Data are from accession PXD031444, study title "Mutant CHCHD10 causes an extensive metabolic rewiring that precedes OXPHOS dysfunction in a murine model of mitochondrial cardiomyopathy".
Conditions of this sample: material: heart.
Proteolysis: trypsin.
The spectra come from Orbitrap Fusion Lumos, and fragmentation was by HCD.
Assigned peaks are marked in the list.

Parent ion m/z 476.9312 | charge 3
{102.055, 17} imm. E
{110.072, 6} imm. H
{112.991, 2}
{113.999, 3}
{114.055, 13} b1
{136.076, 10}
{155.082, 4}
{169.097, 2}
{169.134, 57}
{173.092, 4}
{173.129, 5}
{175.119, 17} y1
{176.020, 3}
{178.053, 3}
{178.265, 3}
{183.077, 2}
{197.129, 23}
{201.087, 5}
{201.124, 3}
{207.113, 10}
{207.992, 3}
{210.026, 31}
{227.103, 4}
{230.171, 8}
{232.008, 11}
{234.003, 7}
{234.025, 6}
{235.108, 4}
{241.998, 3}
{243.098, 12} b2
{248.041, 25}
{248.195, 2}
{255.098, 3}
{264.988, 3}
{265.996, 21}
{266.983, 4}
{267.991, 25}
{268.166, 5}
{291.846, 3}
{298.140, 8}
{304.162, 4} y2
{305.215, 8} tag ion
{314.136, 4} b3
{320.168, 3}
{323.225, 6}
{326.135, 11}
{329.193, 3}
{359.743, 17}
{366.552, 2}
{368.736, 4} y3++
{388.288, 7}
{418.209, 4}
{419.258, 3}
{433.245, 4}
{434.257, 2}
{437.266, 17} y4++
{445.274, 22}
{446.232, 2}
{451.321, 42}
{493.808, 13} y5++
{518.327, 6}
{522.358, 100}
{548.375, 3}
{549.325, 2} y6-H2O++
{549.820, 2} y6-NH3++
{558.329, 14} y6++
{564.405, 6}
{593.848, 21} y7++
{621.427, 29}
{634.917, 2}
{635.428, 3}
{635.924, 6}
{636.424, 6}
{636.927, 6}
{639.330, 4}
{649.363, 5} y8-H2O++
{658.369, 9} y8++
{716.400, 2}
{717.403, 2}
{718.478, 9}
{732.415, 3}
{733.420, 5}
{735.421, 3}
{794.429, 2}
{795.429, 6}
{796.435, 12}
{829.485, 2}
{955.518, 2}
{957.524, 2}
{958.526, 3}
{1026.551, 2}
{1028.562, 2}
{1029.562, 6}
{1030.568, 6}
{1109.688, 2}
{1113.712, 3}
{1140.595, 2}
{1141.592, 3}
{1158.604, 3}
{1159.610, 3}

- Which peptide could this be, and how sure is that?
  1. (+42.01)-AEAELHK(+304.21)ER	99%

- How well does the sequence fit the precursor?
  From the calculated m/z, 476.9304, an error of +1.7 ppm follows.

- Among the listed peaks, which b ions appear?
  b1, b2 and b3.

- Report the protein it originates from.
  PALM2-AKAP2 fusion protein (Pakap, O54931), residues 2 to 10.